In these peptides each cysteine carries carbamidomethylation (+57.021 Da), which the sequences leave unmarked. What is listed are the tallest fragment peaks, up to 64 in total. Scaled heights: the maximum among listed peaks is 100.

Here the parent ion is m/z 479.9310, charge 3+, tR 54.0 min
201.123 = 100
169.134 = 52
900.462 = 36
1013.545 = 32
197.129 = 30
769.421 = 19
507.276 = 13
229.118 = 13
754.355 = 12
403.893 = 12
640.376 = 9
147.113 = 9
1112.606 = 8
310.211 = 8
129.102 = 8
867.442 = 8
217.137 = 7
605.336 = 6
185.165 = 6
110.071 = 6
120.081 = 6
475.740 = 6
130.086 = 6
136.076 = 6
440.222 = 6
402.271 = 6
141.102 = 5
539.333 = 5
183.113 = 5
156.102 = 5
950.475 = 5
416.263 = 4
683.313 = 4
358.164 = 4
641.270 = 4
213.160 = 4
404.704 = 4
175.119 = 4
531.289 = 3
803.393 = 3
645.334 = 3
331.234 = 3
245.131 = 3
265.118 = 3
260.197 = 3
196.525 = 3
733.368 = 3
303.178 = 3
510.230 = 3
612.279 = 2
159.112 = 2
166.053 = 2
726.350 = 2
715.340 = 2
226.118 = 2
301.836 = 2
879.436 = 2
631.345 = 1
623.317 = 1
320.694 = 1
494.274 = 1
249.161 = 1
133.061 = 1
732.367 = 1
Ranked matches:
1) DIPVLMETHAAIK	99%
Formula: C64H108N16O19S
Calculated monoisotopic mass: 1436.7697 Da
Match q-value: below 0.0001
From protein: isoleucine--tRNA ligase (SMACR_00199, A0A8S9A8X1)
Location: 723-735
Measured neutral mass: 1436.771 Da
Peak identities:
imm H: 110.07
y1-H2O: 129.10
y1-NH3: 130.09
y1: 147.11
internal PV-CO: 169.13
internal VL-CO: 185.17
internal PV: 197.13
a2: 201.12
internal VL: 213.16
internal LM-CO: 217.14
b2: 229.12
internal LM: 245.13
y2: 260.20
internal IPV: 310.21
y6^2: 320.69
y3: 331.23
y4: 402.27
y11^3: 403.89
y9^2: 507.28
y5: 539.33
y11^2: 605.34
y6: 640.38
y7: 769.42
y8: 900.46
y9: 1013.55
y10: 1112.61
Likely interfering peptide: DLEYLASNDLQR [z=3] - y1 175.12, y2 303.18, b3 358.16, y3 416.26, y4 531.29, y5 645.33, y6 732.37

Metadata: Species of origin: Sordaria macrospora. Sample details: strain: R19027 (wild type); genotype: wild type; genome: PRJNA391581; material: mycelium; time: 7 days; medium: BMM liquid medium; method: trypsin digestion, pH 8. Proteolysis: trypsin.